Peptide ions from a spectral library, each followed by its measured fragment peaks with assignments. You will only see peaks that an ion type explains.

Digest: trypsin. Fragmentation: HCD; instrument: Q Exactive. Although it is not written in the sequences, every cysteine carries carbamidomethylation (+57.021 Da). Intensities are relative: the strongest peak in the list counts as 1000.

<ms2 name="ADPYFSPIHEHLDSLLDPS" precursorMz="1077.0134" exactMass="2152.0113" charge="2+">
<m_z>120.0812 136.0762 185.0918 203.1028 284.1248 318.1294 408.1913 419.1946 447.1902 495.2254 594.2551 681.2914 761.8487 796.3679 805.3740 852.9012 853.4020 918.4479 975.9722 983.9802 1032.4745 1294.5863 1357.6727 1559.7471 1835.8823 1950.9275</m_z>
<abundance>119 64 63 1000 153 216 114 110 119 63 180 146 63 124 196 122 164 114 318 56 57 64 236 61 62 188</abundance>
<label>"immonium F" "immonium Y" "y2-H2O" "y2" "b3" "y3" "internal PYF" "a4" "b4" "internal PYFS" "b5" "b6" "b13^2" "b14-H2O^2" "b14^2" "b15-H2O^2" "b15-H2O^2 M+1" "b16^2" "b17^2" "y17^2" "y18-H2O^2" "b11" "y12-H2O" "y14" "b16" "b17"</label>
</ms2>
Match confidence: 99%

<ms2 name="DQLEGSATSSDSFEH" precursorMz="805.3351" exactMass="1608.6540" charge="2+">
<m_z>102.0559 110.0719 156.0773 173.0919 215.1396 216.0992 226.0828 227.0665 243.1338 244.0932 267.1101 285.1204 300.1561 339.1666 340.1505 357.1778 387.1883 432.1895 469.1957 486.2234 519.2207 634.2497 721.2763 808.3108 909.3603 962.3809 980.4017 1067.4355 1106.4336 1124.4489 1235.4808 1253.4923 1366.5815</m_z>
<abundance>13 38 148 40 19 63 52 115 80 1000 23 57 24 18 20 205 20 40 20 19 107 48 97 120 164 16 150 95 66 357 101 207 104</abundance>
<label>"immonium E" "immonium H" "y1" "internal AT" "internal LE-CO" "a2" "b2-H2O" "b2-NH3" "internal LE" "b2" "y2-H2O" "y2" "internal LEG" "b3-H2O" "b3-NH3" "b3" "internal LEGS" "y3" "b4-NH3" "b4" "y4" "y5" "y6" "y7" "y8" "y9-H2O" "y9" "y10" "y11-H2O" "y11" "y12-H2O" "y12" "y13"</label>
</ms2>
Match confidence: 99%